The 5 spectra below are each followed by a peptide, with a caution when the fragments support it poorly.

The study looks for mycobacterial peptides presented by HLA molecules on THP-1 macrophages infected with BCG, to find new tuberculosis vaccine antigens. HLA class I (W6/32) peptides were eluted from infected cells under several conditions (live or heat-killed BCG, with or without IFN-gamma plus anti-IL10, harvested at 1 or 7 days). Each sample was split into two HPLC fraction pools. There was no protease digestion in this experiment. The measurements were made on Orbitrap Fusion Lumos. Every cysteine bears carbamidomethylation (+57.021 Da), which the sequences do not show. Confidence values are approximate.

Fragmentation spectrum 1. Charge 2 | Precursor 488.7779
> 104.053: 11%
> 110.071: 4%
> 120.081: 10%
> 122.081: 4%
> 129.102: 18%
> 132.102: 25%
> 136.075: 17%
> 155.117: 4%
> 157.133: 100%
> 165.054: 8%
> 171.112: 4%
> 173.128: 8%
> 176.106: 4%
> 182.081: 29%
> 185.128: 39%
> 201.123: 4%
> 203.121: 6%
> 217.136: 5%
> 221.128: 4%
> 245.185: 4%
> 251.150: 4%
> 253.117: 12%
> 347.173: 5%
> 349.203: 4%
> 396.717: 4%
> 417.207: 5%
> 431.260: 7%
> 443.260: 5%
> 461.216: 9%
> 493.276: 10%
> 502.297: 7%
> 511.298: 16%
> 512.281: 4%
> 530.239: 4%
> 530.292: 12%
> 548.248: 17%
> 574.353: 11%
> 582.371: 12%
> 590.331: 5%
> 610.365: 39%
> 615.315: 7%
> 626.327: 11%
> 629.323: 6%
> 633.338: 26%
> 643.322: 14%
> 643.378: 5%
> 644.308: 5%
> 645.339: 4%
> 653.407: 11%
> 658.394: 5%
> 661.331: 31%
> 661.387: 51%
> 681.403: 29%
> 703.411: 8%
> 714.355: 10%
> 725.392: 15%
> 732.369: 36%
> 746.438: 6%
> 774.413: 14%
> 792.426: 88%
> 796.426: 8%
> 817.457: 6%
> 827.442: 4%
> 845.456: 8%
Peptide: ALMSKNSLL
Match probability: 99%
Modifications: none
Formula: C42H77N11O13S
Calculated monoisotopic mass: 975.5423 Da
Cleavages seen: 6 of 8
Neutral mass: 975.541 Da
Peak labels:
> 104.053: 11% immonium M
> 110.071: 4% n/a
> 120.081: 10% n/a
> 122.081: 4% n/a
> 129.102: 18% n/a
> 132.102: 25% y1
> 136.075: 17% n/a
> 155.117: 4% n/a
> 157.133: 100% a2
> 165.054: 8% n/a
> 171.112: 4% n/a
> 173.128: 8% internal SL-CO
> 176.106: 4% n/a
> 182.081: 29% n/a
> 185.128: 39% b2
> 201.123: 4% internal SL
> 203.121: 6% n/a
> 217.136: 5% n/a
> 221.128: 4% n/a
> 245.185: 4% y2
> 251.150: 4% n/a
> 253.117: 12% n/a
> 347.173: 5% internal MSK
> 349.203: 4% n/a
> 396.717: 4% y7++
> 417.207: 5% internal SKNS
> 431.260: 7% n/a
> 443.260: 5% internal KNSL
> 461.216: 9% internal MSKN
> 493.276: 10% n/a
> 502.297: 7% n/a
> 511.298: 16% n/a
> 512.281: 4% n/a
> 530.239: 4% n/a
> 530.292: 12% n/a
> 548.248: 17% n/a
> 574.353: 11% y5
> 582.371: 12% n/a
> 590.331: 5% n/a
> 610.365: 39% n/a
> 615.315: 7% n/a
> 626.327: 11% n/a
> 629.323: 6% n/a
> 633.338: 26% n/a
> 643.322: 14% n/a
> 643.378: 5% y6-H2O
> 644.308: 5% n/a
> 645.339: 4% b6
> 653.407: 11% n/a
> 658.394: 5% n/a
> 661.331: 31% n/a
> 661.387: 51% y6
> 681.403: 29% n/a
> 703.411: 8% n/a
> 714.355: 10% b7-H2O
> 725.392: 15% n/a
> 732.369: 36% b7
> 746.438: 6% n/a
> 774.413: 14% y7-H2O
> 792.426: 88% y7
> 796.426: 8% n/a
> 817.457: 6% a8
> 827.442: 4% b8-H2O
> 845.456: 8% b8

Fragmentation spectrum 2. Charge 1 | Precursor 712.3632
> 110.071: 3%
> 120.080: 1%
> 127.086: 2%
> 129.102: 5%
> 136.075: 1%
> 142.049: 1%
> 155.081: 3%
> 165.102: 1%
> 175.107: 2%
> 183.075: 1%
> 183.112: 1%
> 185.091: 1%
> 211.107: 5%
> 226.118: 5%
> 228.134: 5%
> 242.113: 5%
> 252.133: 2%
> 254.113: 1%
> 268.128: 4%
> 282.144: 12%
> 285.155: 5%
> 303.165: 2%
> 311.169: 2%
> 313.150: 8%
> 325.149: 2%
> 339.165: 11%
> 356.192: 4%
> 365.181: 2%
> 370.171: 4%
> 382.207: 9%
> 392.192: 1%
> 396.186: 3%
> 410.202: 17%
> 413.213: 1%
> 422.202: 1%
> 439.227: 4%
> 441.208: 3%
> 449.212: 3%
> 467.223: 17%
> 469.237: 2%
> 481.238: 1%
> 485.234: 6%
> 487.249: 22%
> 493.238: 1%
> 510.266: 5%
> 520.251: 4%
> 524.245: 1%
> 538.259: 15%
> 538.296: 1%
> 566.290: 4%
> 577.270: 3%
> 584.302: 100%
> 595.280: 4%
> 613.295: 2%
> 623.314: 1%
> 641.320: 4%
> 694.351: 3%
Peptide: PGSAGPAGV
Match probability: 90%
Modifications: none
Formula: C30H49N9O11
Calculated monoisotopic mass: 711.3552 Da
Cleavages seen: 7 of 8
Neutral mass: 711.356 Da
Peak labels:
> 110.071: 3% n/a
> 120.080: 1% n/a
> 127.086: 2% a2
> 129.102: 5% n/a
> 136.075: 1% n/a
> 142.049: 1% n/a
> 155.081: 3% b2
> 165.102: 1% n/a
> 175.107: 2% y2
> 183.075: 1% n/a
> 183.112: 1% n/a
> 185.091: 1% n/a
> 211.107: 5% n/a
> 226.118: 5% internal AGP
> 228.134: 5% y3-H2O
> 242.113: 5% b3
> 252.133: 2% n/a
> 254.113: 1% n/a
> 268.128: 4% n/a
> 282.144: 12% n/a
> 285.155: 5% a4
> 303.165: 2% n/a
> 311.169: 2% n/a
> 313.150: 8% b4
> 325.149: 2% n/a
> 339.165: 11% n/a
> 356.192: 4% n/a
> 365.181: 2% n/a
> 370.171: 4% b5
> 382.207: 9% n/a
> 392.192: 1% n/a
> 396.186: 3% n/a
> 410.202: 17% n/a
> 413.213: 1% n/a
> 422.202: 1% n/a
> 439.227: 4% a6
> 441.208: 3% n/a
> 449.212: 3% b6-H2O
> 467.223: 17% b6
> 469.237: 2% n/a
> 481.238: 1% n/a
> 485.234: 6% n/a
> 487.249: 22% n/a
> 493.238: 1% n/a
> 510.266: 5% a7
> 520.251: 4% b7-H2O
> 524.245: 1% n/a
> 538.259: 15% b7
> 538.296: 1% n/a
> 566.290: 4% n/a
> 577.270: 3% b8-H2O
> 584.302: 100% n/a
> 595.280: 4% b8
> 613.295: 2% n/a
> 623.314: 1% n/a
> 641.320: 4% n/a
> 694.351: 3% p-H2O

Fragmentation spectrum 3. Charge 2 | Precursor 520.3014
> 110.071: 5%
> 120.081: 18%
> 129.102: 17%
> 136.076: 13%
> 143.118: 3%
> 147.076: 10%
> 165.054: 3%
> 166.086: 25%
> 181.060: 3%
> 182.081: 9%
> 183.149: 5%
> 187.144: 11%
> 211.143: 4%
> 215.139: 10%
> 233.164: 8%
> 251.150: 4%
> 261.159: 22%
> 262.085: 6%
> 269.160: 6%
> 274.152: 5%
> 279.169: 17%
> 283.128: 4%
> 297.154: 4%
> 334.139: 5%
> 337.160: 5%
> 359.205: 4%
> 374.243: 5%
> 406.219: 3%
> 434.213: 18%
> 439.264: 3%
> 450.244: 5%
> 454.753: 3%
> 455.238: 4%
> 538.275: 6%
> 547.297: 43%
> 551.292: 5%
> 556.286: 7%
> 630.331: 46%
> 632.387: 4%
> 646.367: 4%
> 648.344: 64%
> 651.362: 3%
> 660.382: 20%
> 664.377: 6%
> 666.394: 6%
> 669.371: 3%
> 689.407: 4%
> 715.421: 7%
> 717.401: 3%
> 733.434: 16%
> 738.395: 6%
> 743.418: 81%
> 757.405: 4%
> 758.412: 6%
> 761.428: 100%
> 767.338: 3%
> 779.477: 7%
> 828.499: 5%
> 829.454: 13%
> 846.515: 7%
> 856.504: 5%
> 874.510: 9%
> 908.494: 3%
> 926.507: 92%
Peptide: IPAQHITLF
Match probability: 99%
Modifications: none
Formula: C50H78N12O12
Calculated monoisotopic mass: 1038.5862 Da
Cleavages seen: 7 of 8
Neutral mass: 1038.588 Da
Peak labels:
> 110.071: 5% immonium H
> 120.081: 18% immonium F
> 129.102: 17% n/a
> 136.076: 13% n/a
> 143.118: 3% n/a
> 147.076: 10% n/a
> 165.054: 3% n/a
> 166.086: 25% y1
> 181.060: 3% n/a
> 182.081: 9% n/a
> 183.149: 5% a2
> 187.144: 11% internal IT-CO
> 211.143: 4% b2
> 215.139: 10% internal IT
> 233.164: 8% n/a
> 251.150: 4% internal HI
> 261.159: 22% y2-H2O
> 262.085: 6% n/a
> 269.160: 6% n/a
> 274.152: 5% b5++
> 279.169: 17% y2
> 283.128: 4% n/a
> 297.154: 4% internal PAQ
> 334.139: 5% n/a
> 337.160: 5% internal AQH
> 359.205: 4% n/a
> 374.243: 5% n/a
> 406.219: 3% n/a
> 434.213: 18% internal PAQH
> 439.264: 3% n/a
> 450.244: 5% internal AQHI
> 454.753: 3% y8-H2O++
> 455.238: 4% n/a
> 538.275: 6% n/a
> 547.297: 43% b5
> 551.292: 5% n/a
> 556.286: 7% n/a
> 630.331: 46% n/a
> 632.387: 4% a6
> 646.367: 4% n/a
> 648.344: 64% internal PAQHIT
> 651.362: 3% n/a
> 660.382: 20% b6
> 664.377: 6% n/a
> 666.394: 6% n/a
> 669.371: 3% n/a
> 689.407: 4% n/a
> 715.421: 7% n/a
> 717.401: 3% n/a
> 733.434: 16% a7
> 738.395: 6% n/a
> 743.418: 81% b7-H2O
> 757.405: 4% n/a
> 758.412: 6% y6
> 761.428: 100% b7
> 767.338: 3% n/a
> 779.477: 7% n/a
> 828.499: 5% n/a
> 829.454: 13% y7
> 846.515: 7% a8
> 856.504: 5% b8-H2O
> 874.510: 9% b8
> 908.494: 3% y8-H2O
> 926.507: 92% y8

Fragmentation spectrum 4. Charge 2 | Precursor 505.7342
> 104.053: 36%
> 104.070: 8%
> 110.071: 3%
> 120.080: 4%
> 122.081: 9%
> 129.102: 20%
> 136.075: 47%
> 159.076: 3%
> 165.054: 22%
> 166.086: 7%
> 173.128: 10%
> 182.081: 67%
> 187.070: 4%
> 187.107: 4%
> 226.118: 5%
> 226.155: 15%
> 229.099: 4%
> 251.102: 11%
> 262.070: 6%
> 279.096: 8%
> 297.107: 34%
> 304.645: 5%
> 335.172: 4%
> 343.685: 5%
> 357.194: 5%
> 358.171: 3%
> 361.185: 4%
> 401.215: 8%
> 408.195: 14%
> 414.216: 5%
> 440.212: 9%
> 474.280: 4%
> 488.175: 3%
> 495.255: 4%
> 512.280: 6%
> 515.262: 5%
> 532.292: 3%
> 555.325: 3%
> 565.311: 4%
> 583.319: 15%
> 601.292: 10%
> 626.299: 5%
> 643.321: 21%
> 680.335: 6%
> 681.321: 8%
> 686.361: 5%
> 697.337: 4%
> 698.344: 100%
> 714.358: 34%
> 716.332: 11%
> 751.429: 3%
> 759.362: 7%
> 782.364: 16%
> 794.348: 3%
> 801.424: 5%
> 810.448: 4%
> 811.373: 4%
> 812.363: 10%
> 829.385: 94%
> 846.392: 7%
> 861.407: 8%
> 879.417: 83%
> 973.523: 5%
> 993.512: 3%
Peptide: MPKGTQADY
Match probability: 99%
Modifications: none
Formula: C43H67N11O15S
Calculated monoisotopic mass: 1009.4539 Da
Cleavages seen: 8 of 8
Neutral mass: 1009.454 Da
Peak labels:
> 104.053: 36% immonium M
> 104.070: 8% n/a
> 110.071: 3% n/a
> 120.080: 4% n/a
> 122.081: 9% n/a
> 129.102: 20% n/a
> 136.075: 47% immonium Y
> 159.076: 3% internal GT
> 165.054: 22% n/a
> 166.086: 7% n/a
> 173.128: 10% n/a
> 182.081: 67% y1
> 187.070: 4% internal AD
> 187.107: 4% n/a
> 226.118: 5% n/a
> 226.155: 15% internal PK
> 229.099: 4% b2
> 251.102: 11% n/a
> 262.070: 6% n/a
> 279.096: 8% y2-H2O
> 297.107: 34% y2
> 304.645: 5% n/a
> 335.172: 4% n/a
> 343.685: 5% n/a
> 357.194: 5% b3
> 358.171: 3% internal GTQA
> 361.185: 4% n/a
> 401.215: 8% n/a
> 408.195: 14% n/a
> 414.216: 5% b4
> 440.212: 9% y8++
> 474.280: 4% n/a
> 488.175: 3% n/a
> 495.255: 4% n/a
> 512.280: 6% internal PKGTQ
> 515.262: 5% b5
> 532.292: 3% n/a
> 555.325: 3% n/a
> 565.311: 4% n/a
> 583.319: 15% internal PKGTQA
> 601.292: 10% n/a
> 626.299: 5% b6-NH3
> 643.321: 21% b6
> 680.335: 6% n/a
> 681.321: 8% n/a
> 686.361: 5% a7
> 697.337: 4% b7-NH3
> 698.344: 100% n/a
> 714.358: 34% b7
> 716.332: 11% n/a
> 751.429: 3% n/a
> 759.362: 7% n/a
> 782.364: 16% y7
> 794.348: 3% n/a
> 801.424: 5% n/a
> 810.448: 4% n/a
> 811.373: 4% b8-H2O
> 812.363: 10% b8-NH3
> 829.385: 94% b8
> 846.392: 7% n/a
> 861.407: 8% y8-H2O
> 879.417: 83% y8
> 973.523: 5% n/a
> 993.512: 3% n/a

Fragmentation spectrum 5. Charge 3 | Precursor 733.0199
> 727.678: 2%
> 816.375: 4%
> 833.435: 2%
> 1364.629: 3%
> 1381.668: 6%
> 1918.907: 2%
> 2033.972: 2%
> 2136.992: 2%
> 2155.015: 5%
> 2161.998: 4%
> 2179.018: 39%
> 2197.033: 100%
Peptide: GKMGGRNDYRNDQRNRPY
Match probability: 60%
Neutral mass: 2196.038 Da
Peak labels:
> 727.678: 2% n/a
> 816.375: 4% b8
> 833.435: 2% y6
> 1364.629: 3% n/a
> 1381.668: 6% y10
> 1918.907: 2% b16
> 2033.972: 2% n/a
> 2136.992: 2% n/a
> 2155.015: 5% n/a
> 2161.998: 4% n/a
> 2179.018: 39% n/a
> 2197.033: 100% p